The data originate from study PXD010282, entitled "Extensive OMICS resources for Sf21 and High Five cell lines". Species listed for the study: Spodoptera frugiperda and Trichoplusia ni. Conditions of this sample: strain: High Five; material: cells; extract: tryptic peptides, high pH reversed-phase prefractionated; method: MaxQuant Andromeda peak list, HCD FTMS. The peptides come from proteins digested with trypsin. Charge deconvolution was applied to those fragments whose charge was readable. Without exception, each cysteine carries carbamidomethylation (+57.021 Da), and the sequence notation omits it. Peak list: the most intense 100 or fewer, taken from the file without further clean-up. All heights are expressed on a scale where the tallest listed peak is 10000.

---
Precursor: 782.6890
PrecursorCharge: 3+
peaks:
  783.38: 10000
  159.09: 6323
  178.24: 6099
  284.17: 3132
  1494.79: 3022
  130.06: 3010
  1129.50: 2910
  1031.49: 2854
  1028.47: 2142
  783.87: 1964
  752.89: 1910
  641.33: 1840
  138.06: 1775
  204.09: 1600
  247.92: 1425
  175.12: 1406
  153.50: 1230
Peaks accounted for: 159.09 is imm W | 284.17 is y2 | 641.33 is y5 | 1028.47 is y8 | 1031.49 is b9
Likeliest peptide: FKDSHDSLTWTEEEDEIHK
Confidence: 90%
Next best: none
Modifications: none | Bonds covered: 4 of 18 | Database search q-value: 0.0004 | Protein: Pseudouridylate synthase 1 homolog (LOC113501703, A0A7E5WEX5) | Taxon: Trichoplusia ni | Neutral mass: 2345.045 Da